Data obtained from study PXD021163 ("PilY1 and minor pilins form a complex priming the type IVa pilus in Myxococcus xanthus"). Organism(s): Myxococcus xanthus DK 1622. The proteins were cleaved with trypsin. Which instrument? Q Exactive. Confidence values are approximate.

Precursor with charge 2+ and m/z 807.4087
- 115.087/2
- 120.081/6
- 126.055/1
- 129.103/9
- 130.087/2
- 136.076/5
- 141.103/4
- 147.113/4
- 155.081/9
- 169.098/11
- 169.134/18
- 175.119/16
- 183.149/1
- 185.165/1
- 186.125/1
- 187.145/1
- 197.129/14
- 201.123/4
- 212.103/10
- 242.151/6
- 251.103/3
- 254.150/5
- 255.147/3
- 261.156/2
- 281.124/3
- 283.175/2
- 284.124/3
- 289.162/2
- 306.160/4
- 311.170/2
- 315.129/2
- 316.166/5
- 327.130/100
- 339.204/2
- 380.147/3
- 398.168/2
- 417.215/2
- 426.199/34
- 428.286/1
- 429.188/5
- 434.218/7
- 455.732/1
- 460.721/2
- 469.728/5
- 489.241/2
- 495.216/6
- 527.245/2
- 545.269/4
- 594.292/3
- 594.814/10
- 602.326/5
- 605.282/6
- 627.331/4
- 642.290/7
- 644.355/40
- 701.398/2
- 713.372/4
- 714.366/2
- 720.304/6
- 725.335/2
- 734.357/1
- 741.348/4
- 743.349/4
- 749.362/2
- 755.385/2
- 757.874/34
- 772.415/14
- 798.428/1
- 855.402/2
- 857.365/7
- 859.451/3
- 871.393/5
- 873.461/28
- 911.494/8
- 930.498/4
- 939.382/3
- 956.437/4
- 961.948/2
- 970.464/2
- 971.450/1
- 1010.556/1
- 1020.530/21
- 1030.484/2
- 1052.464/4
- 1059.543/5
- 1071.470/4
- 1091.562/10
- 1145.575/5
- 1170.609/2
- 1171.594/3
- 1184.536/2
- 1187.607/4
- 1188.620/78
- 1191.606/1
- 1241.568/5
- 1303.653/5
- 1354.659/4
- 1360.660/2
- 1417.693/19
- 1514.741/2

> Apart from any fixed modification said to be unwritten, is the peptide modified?
The answer is no.

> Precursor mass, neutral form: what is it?
1612.803 Da, obtained as 2 × (m/z − 1.00728).

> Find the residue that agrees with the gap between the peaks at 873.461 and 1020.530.
Gap: 147.069 | Match: phenylalanine (F) | Residue mass: 147.068

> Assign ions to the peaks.
327.130  internal PGGD
1188.620  y10
644.355  y5
757.874  y14 2+
426.199  b5
873.461  y7
1020.530  y8
1417.693  y13
169.134  a2
175.119  y1
772.415  y6
197.129  b2
169.098  internal PA
1091.562  y9
212.103  internal PGG
594.814  y10 2+
155.081  internal PG
434.218  y3
120.081  immonium F
242.151  internal IQ
316.166  internal PAF
254.150  b3
1303.653  y11
545.269  internal PAFTQ
306.160  y2
141.103  internal PA-CO
627.331  y5-NH3
1171.594  y10-NH3
594.292  b7
284.124  internal DPA
339.204  internal QPI
1360.660  y12
755.385  y6-NH3
1514.741  y14
749.362  y14-NH3 2+
970.464  b10
1170.609  y10-H2O
417.215  internal PAFT
311.170  b4
283.175  a4

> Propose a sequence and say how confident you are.
VPGGDPAFTQPIQMR (99%)
Likely co-fragmented peptide: YSLHNVSHMLGLDVHDC(+57.02)AQAR, 3+, precursor 808.38. Ions: b2 251.103, y5 605.282, y7 857.365, y8 956.437, y9 1071.470, y11 1241.568, y12 1354.659